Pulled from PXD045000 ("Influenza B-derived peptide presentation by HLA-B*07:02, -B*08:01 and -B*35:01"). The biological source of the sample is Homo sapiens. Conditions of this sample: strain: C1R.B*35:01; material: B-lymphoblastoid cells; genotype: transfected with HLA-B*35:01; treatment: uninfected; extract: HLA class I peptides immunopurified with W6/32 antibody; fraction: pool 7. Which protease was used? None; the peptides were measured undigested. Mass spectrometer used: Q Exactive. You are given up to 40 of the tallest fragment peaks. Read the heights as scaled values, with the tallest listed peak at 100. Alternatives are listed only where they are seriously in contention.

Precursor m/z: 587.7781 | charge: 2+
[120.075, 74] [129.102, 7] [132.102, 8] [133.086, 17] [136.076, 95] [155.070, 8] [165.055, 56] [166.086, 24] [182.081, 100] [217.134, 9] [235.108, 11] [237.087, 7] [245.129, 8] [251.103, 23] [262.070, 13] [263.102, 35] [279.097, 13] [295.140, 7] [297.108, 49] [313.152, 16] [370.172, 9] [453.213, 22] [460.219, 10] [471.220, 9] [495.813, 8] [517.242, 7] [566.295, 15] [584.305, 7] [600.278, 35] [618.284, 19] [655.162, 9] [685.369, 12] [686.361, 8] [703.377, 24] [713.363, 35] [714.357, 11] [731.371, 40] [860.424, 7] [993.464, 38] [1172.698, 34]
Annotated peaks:
m/z 182.081: y(1) +Y
m/z 297.108: y(2) +D
m/z 245.129: b(2) +FP
m/z 460.219: b(4) +SQ
m/z 517.242: b(5) +G
m/z 618.284: b(6) +T
m/z 731.371: b(7) +I
m/z 993.464: b(9) +FD
m/z 279.097: y(2)-H2O
m/z 600.278: b(6)-H2O
m/z 713.363: b(7)-H2O
m/z 860.424: b(8)-H2O
m/z 217.134: a(2)
m/z 703.377: a(7)
m/z 235.108: FD-CO internal
m/z 263.102: FD internal
m/z 295.140: PSQ-H2O internal
m/z 313.152: PSQ internal
m/z 370.172: PSQG internal
m/z 471.220: PSQGT internal
m/z 584.305: PSQGTI internal
m/z 136.076: imm Y
Shortlist:
1. FPSQGTIFDY, 98%
Modifications: none
Chemical formula: C56H75N11O17
Calculated monoisotopic mass: 1173.5342 Da
Explained intensity: 62%
Backbone bonds with an ion: 7 of 9
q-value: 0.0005
Order not shown by the fragments: F1-P2, S3-Q4